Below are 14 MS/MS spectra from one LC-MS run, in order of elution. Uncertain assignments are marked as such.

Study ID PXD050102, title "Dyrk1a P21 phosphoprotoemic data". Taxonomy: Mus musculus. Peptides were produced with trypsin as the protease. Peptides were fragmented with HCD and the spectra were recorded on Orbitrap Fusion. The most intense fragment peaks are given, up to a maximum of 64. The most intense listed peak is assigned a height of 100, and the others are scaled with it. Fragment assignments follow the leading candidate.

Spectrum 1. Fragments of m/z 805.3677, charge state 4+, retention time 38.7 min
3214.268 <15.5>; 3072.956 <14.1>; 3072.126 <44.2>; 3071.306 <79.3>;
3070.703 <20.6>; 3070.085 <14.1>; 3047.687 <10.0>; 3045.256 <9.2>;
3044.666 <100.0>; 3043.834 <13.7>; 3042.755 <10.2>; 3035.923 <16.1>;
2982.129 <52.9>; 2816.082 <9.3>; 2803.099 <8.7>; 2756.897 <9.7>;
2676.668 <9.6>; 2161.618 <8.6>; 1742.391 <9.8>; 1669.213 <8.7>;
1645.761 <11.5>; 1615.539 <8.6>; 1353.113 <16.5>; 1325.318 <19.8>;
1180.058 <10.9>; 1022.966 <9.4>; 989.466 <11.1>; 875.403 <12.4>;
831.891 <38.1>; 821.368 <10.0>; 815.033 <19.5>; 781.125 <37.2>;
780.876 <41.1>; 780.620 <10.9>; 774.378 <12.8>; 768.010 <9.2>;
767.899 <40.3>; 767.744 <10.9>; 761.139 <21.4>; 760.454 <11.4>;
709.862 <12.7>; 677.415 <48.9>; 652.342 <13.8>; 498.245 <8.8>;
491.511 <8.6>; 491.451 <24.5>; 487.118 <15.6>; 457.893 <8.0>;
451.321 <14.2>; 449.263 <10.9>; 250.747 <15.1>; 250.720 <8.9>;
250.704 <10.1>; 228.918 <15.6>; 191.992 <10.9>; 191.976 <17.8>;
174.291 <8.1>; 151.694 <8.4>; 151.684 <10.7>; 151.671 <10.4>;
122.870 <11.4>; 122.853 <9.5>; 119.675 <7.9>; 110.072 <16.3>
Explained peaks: y1+ at 451.321, y3+ at 677.415, y5++ at 498.245, b9++ at 652.342, b10++ at 709.862, b11++ at 774.378, b12++ at 831.891, b13++ at 875.403, y4-H3PO4+ at 760.454, y5-H3PO4++ at 449.263, b12-NH3+ at 1645.761, b16-H2O++ at 1022.966, p-H3PO4++++ at 780.620, Imm-H at 110.072, p-H3PO4++++ 13C at 780.876, p-H3PO4++++ 13C2 at 781.125
Likeliest peptide: [TMTpro]-RPSTAIEEDDEDSPSEC[Carbamidomethyl]HT[Phospho]PEK[TMTpro] via the M+1 peak
Confidence: 85%
Calculated mass: 3216.4415 Da | From protein: Apoptosis-resistant E3 ubiquitin protein ligase 1 (Arel1, Q8CHG5) | Organism: Mus musculus

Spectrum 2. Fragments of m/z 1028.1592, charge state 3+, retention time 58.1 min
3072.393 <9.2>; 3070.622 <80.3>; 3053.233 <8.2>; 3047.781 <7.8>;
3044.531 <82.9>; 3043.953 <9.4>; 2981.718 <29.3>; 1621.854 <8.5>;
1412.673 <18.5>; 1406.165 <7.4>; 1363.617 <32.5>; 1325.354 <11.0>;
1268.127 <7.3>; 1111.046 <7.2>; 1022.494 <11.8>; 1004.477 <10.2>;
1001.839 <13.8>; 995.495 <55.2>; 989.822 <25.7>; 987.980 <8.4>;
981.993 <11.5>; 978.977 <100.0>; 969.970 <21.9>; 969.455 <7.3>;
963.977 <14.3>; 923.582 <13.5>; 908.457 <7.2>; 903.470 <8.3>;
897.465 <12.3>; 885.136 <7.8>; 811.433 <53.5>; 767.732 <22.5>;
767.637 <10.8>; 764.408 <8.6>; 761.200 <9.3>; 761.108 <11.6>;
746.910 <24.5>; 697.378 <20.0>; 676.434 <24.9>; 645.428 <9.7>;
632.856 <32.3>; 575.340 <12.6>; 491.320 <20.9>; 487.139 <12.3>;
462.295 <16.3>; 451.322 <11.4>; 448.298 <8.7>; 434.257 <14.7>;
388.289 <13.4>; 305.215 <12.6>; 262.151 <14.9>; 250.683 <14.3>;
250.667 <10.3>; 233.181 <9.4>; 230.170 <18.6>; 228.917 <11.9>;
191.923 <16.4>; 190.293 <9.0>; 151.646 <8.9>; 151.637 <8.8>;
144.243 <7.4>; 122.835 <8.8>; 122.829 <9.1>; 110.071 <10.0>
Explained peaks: b1+ at 434.257, b3+ at 923.582, b3++ at 462.295, b5++ at 575.340, b6++ at 632.856, b7++ at 697.378, b8++ at 746.910, b9+ at 1621.854, b9++ at 811.433, b12++ at 981.993, b14++ at 1111.046, y4-H3PO4+ at 764.408, y9-H3PO4+ at 1363.617, p-H3PO4+++ at 995.495, tag ion at 305.215
Likeliest peptide: [TMTpro]-EGK[TMTpro]PEDEVEPEDEEK[TMTpro]S[Phospho]DE
Confidence: 99%
Calculated mass: 3081.4373 Da | Precursor error: +6.0 ppm | Cleavage: one end was not made by the enzyme

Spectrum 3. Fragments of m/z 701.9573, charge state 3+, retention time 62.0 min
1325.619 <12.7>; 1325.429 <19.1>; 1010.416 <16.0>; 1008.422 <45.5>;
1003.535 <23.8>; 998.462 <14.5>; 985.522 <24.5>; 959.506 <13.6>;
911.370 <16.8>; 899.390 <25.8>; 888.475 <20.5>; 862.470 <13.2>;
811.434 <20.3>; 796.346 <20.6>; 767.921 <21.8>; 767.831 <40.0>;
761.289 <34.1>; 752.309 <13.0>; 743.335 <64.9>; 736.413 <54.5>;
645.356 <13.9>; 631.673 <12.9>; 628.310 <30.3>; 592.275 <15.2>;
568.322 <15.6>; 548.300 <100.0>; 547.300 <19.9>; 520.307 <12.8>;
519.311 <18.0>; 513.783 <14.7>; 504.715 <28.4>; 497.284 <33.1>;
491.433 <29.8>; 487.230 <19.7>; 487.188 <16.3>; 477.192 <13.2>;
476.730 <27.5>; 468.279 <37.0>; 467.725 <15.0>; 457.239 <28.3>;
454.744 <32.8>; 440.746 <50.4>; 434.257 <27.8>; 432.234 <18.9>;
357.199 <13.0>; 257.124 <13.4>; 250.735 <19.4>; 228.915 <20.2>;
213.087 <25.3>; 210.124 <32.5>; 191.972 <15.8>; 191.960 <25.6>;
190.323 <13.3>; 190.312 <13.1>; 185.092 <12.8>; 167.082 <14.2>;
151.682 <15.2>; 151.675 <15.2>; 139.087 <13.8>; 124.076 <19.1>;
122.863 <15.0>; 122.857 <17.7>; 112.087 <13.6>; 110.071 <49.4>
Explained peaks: y2+ at 257.124, y6+ at 796.346, y7+ at 911.370, y8+ at 1008.422, y8++ at 504.715, b1+ at 468.279, b2+ at 628.310, b3+ at 743.335, b5-H3PO4+ at 899.390, b6-H3PO4+ at 998.462, internal PDLEH at 592.275, internal PDLEHC[Carbamidomethyl] at 752.309, Imm-H at 110.071
Likeliest peptide: [TMTpro]-YC[Carbamidomethyl]N[Deamidated]S[Phospho]SVPDLEHC[Carbamidomethyl]HT
Confidence: 60%

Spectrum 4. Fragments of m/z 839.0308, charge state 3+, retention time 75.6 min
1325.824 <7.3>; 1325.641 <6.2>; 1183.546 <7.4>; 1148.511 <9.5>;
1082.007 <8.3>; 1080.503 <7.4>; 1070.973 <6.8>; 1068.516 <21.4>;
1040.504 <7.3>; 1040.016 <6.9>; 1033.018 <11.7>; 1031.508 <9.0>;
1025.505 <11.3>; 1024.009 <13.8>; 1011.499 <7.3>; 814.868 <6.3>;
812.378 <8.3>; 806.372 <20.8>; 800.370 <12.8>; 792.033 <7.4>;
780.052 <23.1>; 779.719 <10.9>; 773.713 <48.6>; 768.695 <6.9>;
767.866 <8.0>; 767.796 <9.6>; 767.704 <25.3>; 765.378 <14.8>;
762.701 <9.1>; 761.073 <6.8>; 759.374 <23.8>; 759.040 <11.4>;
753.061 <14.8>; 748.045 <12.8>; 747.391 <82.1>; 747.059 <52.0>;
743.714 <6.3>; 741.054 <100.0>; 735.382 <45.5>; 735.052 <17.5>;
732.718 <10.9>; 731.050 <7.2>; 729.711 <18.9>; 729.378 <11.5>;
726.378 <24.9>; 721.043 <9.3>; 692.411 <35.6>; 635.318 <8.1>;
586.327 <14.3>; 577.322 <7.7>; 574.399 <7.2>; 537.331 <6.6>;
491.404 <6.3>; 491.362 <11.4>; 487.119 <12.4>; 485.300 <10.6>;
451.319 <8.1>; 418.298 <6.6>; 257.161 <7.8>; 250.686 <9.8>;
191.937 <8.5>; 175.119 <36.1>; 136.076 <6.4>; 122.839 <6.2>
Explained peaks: y1+ at 175.119, y6+ at 692.411, y9+ at 1068.516, y10+ at 1183.546, b1+ at 418.298, b2+ at 574.399, y2-NH3+ at 257.161, b6-NH3+ at 1148.511, p-H3PO4+++ at 806.372, Imm-Y at 136.076
Likeliest peptide: [TMTpro]-IRS[Phospho]RTS[Phospho]S[Phospho]DC[Carbamidomethyl]TDAAYIVR
Confidence: 35%
Runners-up: [TMTpro]-IRS[Phospho]RT[Phospho]SS[Phospho]DC[Carbamidomethyl]TDAAYIVR (prob. 20%); [TMTpro]-IRSRT[Phospho]S[Phospho]S[Phospho]DC[Carbamidomethyl]TDAAYIVR (prob. 20%); [TMTpro]-IRS[Phospho]RT[Phospho]S[Phospho]SDC[Carbamidomethyl]TDAAYIVR (prob. 5%)
Same sequence; the site is what is uncertain.

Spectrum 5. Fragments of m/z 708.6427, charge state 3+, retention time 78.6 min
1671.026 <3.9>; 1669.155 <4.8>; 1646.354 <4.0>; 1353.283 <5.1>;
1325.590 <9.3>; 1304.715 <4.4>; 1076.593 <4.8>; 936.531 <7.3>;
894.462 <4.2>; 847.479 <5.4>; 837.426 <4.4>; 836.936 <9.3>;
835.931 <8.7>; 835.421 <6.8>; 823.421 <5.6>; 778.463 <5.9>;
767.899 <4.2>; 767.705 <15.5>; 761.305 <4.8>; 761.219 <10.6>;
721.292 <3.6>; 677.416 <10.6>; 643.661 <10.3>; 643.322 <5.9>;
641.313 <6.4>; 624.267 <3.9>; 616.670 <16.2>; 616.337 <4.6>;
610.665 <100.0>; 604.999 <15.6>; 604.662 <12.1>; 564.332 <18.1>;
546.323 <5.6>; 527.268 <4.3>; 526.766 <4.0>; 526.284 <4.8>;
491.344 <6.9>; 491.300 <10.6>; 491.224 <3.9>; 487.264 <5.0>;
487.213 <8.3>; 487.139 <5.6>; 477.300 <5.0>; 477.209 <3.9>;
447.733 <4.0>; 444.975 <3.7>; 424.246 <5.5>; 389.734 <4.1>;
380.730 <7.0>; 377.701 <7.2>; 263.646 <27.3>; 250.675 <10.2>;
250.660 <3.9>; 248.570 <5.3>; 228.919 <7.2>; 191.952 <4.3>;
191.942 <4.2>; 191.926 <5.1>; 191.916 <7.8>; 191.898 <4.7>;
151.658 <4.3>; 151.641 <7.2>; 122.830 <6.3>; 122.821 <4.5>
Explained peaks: b2+ at 477.300, b3+ at 564.332, b4+ at 677.416, b5+ at 778.463, b7+ at 936.531, y5-H3PO4+ at 624.267, b3-H2O+ at 546.323, b6-H2O+ at 847.479, b9-H3PO4+ at 1076.593
Likeliest peptide: [TMTpro]-TASLTSAAS[Phospho]IDGS[Phospho]RS[Phospho]R
Confidence: 65%
Runners-up: [TMTpro]-TASLTS[Phospho]AASIDGS[Phospho]RS[Phospho]R (prob. 20%)
Same sequence; the site is what is uncertain.
From protein: Protein NDRG2 (Ndrg2, Q9QYG0) | Organism: Mus musculus

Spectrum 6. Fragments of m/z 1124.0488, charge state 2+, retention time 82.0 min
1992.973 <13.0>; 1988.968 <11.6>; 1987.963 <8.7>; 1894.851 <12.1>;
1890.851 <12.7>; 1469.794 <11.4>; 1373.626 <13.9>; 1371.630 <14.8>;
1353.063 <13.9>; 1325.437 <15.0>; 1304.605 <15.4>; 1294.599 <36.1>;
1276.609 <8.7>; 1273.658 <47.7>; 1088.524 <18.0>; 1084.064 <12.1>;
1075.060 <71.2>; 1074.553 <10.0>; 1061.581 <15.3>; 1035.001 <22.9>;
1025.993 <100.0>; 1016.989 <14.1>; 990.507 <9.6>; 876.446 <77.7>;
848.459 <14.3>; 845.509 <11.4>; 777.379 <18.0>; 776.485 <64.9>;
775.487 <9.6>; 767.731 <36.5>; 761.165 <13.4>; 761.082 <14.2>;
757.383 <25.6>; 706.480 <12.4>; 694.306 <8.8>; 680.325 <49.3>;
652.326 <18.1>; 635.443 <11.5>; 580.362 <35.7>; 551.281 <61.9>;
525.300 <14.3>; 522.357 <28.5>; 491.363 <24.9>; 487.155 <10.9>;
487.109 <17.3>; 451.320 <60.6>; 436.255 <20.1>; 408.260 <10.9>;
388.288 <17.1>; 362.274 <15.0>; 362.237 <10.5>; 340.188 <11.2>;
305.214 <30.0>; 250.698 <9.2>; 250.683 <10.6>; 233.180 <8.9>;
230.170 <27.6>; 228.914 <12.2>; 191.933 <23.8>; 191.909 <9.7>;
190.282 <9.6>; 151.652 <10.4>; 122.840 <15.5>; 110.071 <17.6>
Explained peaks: y1+ at 451.320, y2+ at 580.362, y4+ at 776.485, y9+ at 1371.630, b1+ at 436.255, b2+ at 551.281, b3+ at 680.325, b4+ at 777.379, b5+ at 876.446, b7+ at 1088.524, b9+ at 1304.605, y5-H3PO4+ at 845.509, y7-H3PO4+ at 1061.581, y9-H3PO4+ at 1273.658, y11-H3PO4+ at 1469.794, b10-H3PO4+ at 1373.626, a1+ at 408.260, a3+ at 652.326, a9+ at 1276.609, p-H3PO4++ at 1075.060, tag ion at 305.214
Likeliest peptide: [TMTpro]-MDEPVPDSES[Phospho]PVEK[TMTpro]
Confidence: 99%
Calculated mass: 2246.0675 Da | Precursor error: +6.9 ppm | From protein: Microtubule-associated protein 1B (Map1b, P14873) | Organism: Mus musculus | Cleavage: one end was not made by the enzyme

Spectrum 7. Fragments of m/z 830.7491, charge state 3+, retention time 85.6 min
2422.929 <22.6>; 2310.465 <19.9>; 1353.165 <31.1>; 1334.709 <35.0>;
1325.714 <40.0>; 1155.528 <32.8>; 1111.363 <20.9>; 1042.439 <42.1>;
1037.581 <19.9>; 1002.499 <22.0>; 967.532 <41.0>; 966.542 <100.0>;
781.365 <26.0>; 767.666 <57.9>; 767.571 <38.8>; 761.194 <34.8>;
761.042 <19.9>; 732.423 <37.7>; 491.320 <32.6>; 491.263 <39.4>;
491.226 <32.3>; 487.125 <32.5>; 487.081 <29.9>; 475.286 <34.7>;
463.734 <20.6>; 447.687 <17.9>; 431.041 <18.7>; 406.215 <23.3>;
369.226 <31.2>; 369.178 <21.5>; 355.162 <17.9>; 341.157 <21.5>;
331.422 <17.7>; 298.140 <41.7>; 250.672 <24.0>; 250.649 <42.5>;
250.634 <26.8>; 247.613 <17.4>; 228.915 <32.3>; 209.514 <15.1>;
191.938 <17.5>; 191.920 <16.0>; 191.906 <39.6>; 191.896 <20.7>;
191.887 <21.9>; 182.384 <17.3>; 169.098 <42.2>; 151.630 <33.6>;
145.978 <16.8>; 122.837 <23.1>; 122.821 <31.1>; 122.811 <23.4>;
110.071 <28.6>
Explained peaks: y3+ at 369.226, y9+ at 966.542, y10+ at 1037.581, y13+ at 1334.709, b6+ at 1042.439, b7+ at 1155.528, b2-H3PO4+ at 475.286
Likeliest peptide: [TMTpro]-TS[Phospho]PEQDLPAEAPTATVQPPR via the M+1 peak
Confidence: 75%

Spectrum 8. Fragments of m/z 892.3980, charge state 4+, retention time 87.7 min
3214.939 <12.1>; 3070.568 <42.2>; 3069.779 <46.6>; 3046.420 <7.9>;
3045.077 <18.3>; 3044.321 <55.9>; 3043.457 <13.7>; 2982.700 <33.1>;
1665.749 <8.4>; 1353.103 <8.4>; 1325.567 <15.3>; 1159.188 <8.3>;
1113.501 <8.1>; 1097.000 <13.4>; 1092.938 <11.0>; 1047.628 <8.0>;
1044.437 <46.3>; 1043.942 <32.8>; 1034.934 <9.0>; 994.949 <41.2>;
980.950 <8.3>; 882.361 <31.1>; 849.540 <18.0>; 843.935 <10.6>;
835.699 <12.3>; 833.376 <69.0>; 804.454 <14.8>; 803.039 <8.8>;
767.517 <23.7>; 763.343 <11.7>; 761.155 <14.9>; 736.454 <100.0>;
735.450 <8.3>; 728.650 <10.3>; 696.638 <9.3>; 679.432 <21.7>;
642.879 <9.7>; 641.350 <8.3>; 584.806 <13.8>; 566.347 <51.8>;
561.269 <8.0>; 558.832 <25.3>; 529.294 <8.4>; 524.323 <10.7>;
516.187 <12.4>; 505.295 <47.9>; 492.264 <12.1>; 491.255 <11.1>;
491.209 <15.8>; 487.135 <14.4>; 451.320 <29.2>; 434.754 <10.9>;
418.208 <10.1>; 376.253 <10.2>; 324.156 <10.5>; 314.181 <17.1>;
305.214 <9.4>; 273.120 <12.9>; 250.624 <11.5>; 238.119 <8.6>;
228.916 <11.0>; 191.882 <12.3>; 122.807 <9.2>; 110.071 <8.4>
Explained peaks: y1+ at 451.320, y2+ at 566.347, y3+ at 679.432, y4+ at 736.454, y5+ at 849.540, y7++ at 524.323, b1+ at 376.253, b2+ at 505.295, b16++ at 1092.938, y8-H3PO4++ at 558.832, y10-H3PO4++ at 642.879, y13-H3PO4++ at 804.454, b11-H3PO4++ at 763.343, b13-H3PO4++ at 882.361, b16-H3PO4++ at 1043.942, internal PPE at 324.156, Imm-H at 110.071, tag ion at 305.214, b16-H3PO4++ 13C at 1044.437
Likeliest peptide: [TMTpro]-AEPHS[Phospho]EDDSRDAS[Phospho]PPEPAS[Phospho]PTIGLDK[TMTpro]
Confidence: 65%
Runners-up: [TMTpro]-AEPHSEDDS[Phospho]RDAS[Phospho]PPEPAS[Phospho]PTIGLDK[TMTpro] (prob. 25%)
Same sequence; the site is what is uncertain.
From protein: Sterile alpha motif domain-containing protein 14 (Samd14, Q8K070) | Organism: Mus musculus

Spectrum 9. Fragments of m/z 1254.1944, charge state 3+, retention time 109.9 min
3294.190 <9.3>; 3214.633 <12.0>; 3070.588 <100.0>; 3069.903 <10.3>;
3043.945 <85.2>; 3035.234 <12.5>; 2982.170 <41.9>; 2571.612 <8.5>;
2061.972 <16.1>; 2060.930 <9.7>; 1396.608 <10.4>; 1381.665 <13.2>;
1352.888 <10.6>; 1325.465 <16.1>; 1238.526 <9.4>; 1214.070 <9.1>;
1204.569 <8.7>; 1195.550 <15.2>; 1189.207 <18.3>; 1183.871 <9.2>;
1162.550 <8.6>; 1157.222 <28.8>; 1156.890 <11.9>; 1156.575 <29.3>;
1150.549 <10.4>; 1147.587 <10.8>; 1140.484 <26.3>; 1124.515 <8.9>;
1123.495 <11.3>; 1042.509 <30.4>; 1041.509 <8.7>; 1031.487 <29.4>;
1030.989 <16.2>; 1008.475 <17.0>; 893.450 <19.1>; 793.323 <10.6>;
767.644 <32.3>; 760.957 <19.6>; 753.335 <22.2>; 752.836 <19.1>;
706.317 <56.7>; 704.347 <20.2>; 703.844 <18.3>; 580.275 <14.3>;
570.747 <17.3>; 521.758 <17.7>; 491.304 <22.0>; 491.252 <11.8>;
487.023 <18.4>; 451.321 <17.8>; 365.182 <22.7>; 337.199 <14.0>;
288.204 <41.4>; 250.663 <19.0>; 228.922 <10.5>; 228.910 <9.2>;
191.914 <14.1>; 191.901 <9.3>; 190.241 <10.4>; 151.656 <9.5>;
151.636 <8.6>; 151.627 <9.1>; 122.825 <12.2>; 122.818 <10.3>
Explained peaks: y2+ at 288.204, y7+ at 893.450, y8+ at 1008.475, y9+ at 1123.495, y10+ at 1238.526, y12+ at 1396.608, y19+ at 2060.930, y19++ at 1030.989, b2+ at 580.275, y6-NH3++ at 365.182, b4-H3PO4+ at 706.317, b7-H3PO4+ at 1140.484, b7-H3PO4++ at 570.747, y19++ 13C at 1031.487
Likeliest peptide: [TMTpro]-C[Carbamidomethyl]DGS[Phospho]PRT[Phospho]PPST[Phospho]PPATANLSADDDFQNTDLR
Confidence: 70%
Runners-up: [TMTpro]-C[Carbamidomethyl]DGS[Phospho]PRT[Phospho]PPS[Phospho]TPPATANLSADDDFQNTDLR (prob. 15%)
Same sequence; the site is what is uncertain.
From protein: Deoxynucleoside triphosphate triphosphohydrolase SAMHD1 (Samhd1, Q60710) | Organism: Mus musculus

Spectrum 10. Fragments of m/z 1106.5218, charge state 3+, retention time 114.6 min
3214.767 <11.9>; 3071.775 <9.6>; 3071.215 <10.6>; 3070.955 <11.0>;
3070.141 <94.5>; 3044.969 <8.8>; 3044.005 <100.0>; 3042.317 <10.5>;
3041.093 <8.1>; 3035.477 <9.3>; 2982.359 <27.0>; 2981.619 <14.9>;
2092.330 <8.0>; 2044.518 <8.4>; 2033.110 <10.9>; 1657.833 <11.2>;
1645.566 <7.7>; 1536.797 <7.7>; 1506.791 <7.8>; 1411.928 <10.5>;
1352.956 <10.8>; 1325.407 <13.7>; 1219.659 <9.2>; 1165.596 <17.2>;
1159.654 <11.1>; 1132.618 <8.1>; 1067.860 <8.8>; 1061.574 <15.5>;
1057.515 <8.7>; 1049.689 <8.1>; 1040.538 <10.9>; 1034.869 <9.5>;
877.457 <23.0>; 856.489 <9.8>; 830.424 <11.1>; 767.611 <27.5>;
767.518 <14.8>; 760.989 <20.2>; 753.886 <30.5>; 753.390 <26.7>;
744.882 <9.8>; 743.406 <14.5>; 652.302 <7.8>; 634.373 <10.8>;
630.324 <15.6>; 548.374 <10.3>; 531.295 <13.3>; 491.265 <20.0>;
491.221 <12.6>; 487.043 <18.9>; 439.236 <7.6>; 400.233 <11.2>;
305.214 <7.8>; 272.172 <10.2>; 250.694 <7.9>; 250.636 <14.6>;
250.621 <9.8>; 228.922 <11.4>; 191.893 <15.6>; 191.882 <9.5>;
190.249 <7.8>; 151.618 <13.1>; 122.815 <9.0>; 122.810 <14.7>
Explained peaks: y2+ at 272.172, y3+ at 400.233, y5+ at 630.324, y6+ at 743.406, y7+ at 856.489, y10+ at 1165.596, y14++ at 753.390, b3+ at 634.373, b6+ at 877.457, b8+ at 1061.574, b9+ at 1132.618, b10+ at 1219.659, y14-NH3++ at 744.882, tag ion at 305.214, y14++ 13C at 753.886
Likeliest peptide: [TMTpro]-SEIGGELAASS[Phospho]GVST[Phospho]PGSVGHDIITEQPR via the M+2 peak
Confidence: 30%
Runners-up: [TMTpro]-SEIGGELAASSGVS[Phospho]T[Phospho]PGSVGHDIITEQPR via the M+2 peak (prob. 30%); [TMTpro]-SEIGGELAASS[Phospho]GVS[Phospho]TPGSVGHDIITEQPR via the M+2 peak (prob. 15%)
Same sequence; the site is what is uncertain.

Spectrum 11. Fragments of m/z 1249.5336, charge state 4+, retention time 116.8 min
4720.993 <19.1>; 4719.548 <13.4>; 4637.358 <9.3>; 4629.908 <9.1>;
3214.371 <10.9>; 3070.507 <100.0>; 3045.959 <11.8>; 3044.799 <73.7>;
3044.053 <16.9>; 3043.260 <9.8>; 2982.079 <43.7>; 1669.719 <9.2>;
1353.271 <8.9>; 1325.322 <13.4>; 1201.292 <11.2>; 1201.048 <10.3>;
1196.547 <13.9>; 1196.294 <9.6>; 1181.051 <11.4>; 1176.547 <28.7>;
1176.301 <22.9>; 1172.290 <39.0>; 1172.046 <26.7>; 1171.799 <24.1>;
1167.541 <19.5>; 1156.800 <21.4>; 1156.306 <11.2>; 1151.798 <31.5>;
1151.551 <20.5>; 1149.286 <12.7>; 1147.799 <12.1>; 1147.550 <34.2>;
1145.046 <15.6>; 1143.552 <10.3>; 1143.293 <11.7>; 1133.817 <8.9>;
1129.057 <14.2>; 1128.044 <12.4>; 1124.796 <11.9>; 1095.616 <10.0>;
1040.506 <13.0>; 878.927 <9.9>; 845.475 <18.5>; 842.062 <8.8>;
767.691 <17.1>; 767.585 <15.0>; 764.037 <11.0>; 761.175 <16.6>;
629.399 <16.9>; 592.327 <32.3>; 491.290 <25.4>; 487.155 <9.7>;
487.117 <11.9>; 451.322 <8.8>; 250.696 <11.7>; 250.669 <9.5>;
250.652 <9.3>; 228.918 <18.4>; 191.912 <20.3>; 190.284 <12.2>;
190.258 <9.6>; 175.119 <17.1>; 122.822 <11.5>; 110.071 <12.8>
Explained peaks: none
Likeliest peptide: no peptide assigned

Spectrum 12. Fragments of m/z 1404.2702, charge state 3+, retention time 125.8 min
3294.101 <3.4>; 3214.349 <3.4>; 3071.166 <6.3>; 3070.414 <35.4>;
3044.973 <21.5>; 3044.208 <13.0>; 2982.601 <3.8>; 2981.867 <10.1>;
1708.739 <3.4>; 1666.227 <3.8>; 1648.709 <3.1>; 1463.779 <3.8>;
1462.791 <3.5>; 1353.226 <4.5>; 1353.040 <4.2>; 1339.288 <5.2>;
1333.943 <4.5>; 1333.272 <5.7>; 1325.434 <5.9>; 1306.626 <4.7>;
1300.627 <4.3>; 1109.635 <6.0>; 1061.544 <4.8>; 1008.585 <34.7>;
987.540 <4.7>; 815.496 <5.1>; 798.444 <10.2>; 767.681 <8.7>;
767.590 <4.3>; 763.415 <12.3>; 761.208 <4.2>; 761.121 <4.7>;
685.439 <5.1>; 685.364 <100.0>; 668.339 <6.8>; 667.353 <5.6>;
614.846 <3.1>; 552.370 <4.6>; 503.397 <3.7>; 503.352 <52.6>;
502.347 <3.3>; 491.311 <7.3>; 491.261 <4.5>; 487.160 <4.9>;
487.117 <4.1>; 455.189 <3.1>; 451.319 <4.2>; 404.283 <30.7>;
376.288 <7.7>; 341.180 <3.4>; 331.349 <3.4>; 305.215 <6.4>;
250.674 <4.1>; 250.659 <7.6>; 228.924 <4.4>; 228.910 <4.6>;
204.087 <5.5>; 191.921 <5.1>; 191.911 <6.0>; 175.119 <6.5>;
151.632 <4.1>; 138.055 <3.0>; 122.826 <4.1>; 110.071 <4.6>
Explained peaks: none
Likeliest peptide: unassigned

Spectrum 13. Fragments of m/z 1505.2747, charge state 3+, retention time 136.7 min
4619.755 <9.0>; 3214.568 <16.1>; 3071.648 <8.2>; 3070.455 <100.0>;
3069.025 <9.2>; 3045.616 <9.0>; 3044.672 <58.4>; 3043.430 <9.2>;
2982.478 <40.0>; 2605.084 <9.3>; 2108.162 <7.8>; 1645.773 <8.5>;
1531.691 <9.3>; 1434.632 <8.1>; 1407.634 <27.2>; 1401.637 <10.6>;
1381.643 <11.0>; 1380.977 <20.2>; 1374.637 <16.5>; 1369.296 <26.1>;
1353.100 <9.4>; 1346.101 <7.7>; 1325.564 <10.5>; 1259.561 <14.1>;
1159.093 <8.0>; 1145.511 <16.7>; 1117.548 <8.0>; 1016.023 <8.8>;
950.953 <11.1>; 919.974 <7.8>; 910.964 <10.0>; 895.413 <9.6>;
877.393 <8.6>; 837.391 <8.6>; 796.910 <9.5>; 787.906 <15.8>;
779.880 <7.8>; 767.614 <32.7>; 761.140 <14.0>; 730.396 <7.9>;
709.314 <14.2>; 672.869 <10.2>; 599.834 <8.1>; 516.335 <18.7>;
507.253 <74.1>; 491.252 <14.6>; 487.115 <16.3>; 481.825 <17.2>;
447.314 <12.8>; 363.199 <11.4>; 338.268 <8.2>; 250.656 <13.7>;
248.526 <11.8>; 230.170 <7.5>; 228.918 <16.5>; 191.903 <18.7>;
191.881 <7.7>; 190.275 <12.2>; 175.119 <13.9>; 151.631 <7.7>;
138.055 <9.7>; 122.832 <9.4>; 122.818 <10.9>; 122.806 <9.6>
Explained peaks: y1+ at 175.119, y3+ at 363.199, y5+ at 507.253, y7+ at 709.314, y9+ at 895.413, y11+ at 1145.511, y12+ at 1259.561, b2++ at 447.314, b3-H3PO4++ at 481.825
Likeliest peptide: [TMTpro]-K[TMTpro]RS[Phospho]SS[Phospho]EDDDLDVES[Phospho]DFDDAS[Phospho]INSYSVSDGSTSR
Confidence: 35%
Runners-up: [TMTpro]-K[TMTpro]RS[Phospho]S[Phospho]SEDDDLDVES[Phospho]DFDDAS[Phospho]INSYSVSDGSTSR (prob. 25%)
Same sequence; the site is what is uncertain.

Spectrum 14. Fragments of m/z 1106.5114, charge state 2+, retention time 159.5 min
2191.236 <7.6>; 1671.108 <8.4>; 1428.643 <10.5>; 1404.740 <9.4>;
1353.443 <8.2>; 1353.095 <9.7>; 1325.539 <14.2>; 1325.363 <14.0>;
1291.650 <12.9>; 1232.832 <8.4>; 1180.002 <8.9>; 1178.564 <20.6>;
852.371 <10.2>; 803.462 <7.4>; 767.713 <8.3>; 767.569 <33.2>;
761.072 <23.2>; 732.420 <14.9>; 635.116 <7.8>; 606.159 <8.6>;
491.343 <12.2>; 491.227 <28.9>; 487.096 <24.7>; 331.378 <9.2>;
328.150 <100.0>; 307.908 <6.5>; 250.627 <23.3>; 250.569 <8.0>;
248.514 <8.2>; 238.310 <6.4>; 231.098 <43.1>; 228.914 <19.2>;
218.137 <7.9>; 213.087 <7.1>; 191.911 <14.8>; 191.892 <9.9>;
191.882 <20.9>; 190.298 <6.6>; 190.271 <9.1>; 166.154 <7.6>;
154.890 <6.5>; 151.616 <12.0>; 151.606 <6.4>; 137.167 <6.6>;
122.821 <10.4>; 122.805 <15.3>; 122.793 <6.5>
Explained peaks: y2+ at 231.098, y3+ at 328.150, b4+ at 732.420, b5+ at 803.462, b8+ at 1178.564, b9+ at 1291.650, b10+ at 1404.740, y2-H2O+ at 213.087
Likeliest peptide: [TMTpro]-QGLEAMDEILSS[Phospho]PEPPD
Confidence: 80%
Runners-up: [TMTpro]-QGLEAMDEILS[Phospho]SPEPPD (prob. 10%)
Same sequence; the site is what is uncertain.
From protein: Secernin-1 (Scrn1, Q9CZC8) | Organism: Mus musculus